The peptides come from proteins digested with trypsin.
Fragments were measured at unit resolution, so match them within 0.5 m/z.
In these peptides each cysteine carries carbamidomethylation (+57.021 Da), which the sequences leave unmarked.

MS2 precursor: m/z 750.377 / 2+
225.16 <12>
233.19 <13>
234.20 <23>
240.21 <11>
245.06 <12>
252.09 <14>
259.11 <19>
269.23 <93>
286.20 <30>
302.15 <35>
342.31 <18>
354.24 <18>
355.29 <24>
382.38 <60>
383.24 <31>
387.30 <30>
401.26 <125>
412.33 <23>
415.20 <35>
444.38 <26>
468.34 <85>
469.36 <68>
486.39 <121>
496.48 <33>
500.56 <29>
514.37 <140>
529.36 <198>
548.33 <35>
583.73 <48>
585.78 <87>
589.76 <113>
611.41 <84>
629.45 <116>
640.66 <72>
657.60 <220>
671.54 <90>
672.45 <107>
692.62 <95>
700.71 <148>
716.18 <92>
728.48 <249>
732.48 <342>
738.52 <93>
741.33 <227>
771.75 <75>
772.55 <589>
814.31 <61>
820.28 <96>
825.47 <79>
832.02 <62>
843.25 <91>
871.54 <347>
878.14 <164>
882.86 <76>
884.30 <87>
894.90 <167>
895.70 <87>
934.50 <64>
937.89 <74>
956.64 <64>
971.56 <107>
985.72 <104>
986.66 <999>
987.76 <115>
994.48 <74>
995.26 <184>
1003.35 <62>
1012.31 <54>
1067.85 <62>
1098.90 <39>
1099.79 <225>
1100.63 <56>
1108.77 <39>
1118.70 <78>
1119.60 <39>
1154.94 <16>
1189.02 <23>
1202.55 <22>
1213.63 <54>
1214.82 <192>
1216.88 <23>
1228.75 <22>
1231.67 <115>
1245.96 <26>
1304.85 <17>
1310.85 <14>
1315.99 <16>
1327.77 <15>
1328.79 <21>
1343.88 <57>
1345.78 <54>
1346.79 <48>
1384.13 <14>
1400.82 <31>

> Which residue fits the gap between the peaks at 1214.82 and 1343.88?
Between the peaks lies a gap of 129.06, matching glutamate (E), for which the residue mass is 129.04.

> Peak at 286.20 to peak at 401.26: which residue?
gap=115.06; residue=aspartate (D); residue mass=115.03

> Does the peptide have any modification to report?
Yes. On the peptide: a heavy SILAC label on K13.

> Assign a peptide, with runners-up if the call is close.
VGEDIDVDQFLNK(+8) (prob. 0.99)

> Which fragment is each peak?
269.23 -> y2+, 286.20 -> b3+, 382.38 -> y3+, 401.26 -> b4+, 486.39 -> a5+, 496.48 -> b5-H2O+, 514.37 -> b5+, 529.36 -> y4+, 611.41 -> b6-H2O+, 629.45 -> b6+, 657.60 -> y5+, 672.45 -> y11++, 728.48 -> b7+, 741.33 -> precursor-H2O++, 772.55 -> y6+, 825.47 -> b8-H2O+, 871.54 -> y7+, 971.56 -> b9+, 986.66 -> y8+, 987.76 -> y8+ 13C, 1099.79 -> y9+, 1118.70 -> b10+, 1119.60 -> b10+ 13C, 1213.63 -> b11-H2O+, 1214.82 -> y10+, 1231.67 -> b11+, 1327.77 -> b12-H2O+, 1328.79 -> b12-NH3+, 1343.88 -> y11+, 1345.78 -> b12+, 1346.79 -> b12+ 13C, 1400.82 -> y12+